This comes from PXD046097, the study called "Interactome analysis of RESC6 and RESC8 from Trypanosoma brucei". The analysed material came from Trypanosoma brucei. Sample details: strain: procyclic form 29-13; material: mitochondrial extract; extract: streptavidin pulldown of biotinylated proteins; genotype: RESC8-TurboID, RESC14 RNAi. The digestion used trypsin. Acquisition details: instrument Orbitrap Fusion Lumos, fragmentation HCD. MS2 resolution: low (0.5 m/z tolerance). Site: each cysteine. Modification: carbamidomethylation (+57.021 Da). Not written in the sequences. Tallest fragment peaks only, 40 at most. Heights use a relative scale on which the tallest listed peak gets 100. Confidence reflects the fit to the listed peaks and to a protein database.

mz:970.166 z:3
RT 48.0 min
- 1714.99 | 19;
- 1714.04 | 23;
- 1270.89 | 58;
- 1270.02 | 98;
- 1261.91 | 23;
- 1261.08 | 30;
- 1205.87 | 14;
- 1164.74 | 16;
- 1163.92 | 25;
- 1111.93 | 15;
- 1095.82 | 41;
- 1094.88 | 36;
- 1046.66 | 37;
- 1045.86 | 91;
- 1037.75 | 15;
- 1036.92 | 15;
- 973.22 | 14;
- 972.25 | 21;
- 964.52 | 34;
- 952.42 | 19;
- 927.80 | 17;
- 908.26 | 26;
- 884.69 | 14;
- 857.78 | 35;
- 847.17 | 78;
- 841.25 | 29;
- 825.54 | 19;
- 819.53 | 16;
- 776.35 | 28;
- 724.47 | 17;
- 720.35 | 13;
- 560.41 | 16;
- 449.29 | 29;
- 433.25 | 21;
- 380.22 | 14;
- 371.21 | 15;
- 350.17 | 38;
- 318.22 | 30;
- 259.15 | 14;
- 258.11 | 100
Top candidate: unidentified